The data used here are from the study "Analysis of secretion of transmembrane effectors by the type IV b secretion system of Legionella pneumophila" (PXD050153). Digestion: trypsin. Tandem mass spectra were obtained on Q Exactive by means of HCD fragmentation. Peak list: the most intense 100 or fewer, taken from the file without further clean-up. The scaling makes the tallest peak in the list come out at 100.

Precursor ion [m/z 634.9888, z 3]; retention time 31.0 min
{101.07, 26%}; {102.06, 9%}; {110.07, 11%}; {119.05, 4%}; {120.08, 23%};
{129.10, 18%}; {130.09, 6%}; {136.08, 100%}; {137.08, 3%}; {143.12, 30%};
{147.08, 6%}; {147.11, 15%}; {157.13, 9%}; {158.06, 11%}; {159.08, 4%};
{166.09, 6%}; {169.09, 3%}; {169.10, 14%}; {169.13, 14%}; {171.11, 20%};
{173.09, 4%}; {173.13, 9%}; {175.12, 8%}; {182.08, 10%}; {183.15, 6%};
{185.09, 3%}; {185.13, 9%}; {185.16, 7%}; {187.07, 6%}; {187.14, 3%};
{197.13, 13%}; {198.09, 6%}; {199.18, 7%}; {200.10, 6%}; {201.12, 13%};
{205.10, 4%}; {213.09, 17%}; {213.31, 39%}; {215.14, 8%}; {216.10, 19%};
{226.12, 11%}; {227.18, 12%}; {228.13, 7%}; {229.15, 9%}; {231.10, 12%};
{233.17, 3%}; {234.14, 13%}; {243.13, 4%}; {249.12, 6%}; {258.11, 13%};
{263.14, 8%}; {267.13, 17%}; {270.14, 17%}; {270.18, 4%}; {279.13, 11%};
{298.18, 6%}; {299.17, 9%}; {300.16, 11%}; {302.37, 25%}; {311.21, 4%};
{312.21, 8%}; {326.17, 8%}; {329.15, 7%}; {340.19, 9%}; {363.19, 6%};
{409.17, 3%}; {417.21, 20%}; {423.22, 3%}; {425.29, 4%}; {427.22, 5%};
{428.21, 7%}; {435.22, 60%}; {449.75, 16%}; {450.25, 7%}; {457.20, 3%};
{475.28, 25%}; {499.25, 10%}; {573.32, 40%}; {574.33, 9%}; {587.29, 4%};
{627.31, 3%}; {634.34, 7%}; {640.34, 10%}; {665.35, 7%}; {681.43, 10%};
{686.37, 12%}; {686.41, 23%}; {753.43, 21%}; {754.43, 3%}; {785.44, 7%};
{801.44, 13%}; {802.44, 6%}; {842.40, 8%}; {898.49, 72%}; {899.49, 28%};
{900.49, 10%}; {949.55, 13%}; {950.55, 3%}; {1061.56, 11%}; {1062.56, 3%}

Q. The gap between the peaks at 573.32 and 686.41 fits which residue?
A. Between the peaks lies a gap of 113.09, matching leucine or isoleucine (L/I), for which the residue mass is 113.08.

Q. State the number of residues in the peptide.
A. Peptide length = 17 residues.

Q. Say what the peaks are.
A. 147.11 y(1) +K, 234.14 y(2) +S, 363.19 y(3) +E, 573.32 y(5) +PI, 686.41 y(6) +L, 801.44 y(7) +D, 898.49 y(8) +P, 449.75 y(8)²⁺, 1061.56 y(9) +Y, 171.11 b(2) +GL, 299.17 b(3) +Q, 428.21 b(4) +E, 499.25 b(5) +A, 627.31 b(6) +Q, 842.40 b(8) +SQ, 129.10 y(1)-H2O, 130.09 y(1)-NH3, 173.09 y(3)-H2O²⁺, 143.12 a(2), 326.17 internal PDL, 329.15 internal QEA, 340.19 internal PIE, 423.22 internal PDLP, 427.22 internal PIES, 457.20 internal QEAQ, 665.35 internal PDLPIE, 101.07 Q immonium, 102.06 E immonium, 136.08 Y immonium, 137.08 Y immonium 13C, 450.25 y(8)²⁺ 13C, 574.33 y(5) 13C, 802.44 y(7) 13C, 899.49 y(8) 13C, 900.49 y(8) 13C2, 1062.56 y(9) 13C

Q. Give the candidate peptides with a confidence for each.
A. GLQEAQSQYPDLPIESK
Probability correct: 0.99

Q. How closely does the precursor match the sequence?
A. The error is +3.9 ppm relative to the theoretical m/z of 634.9863.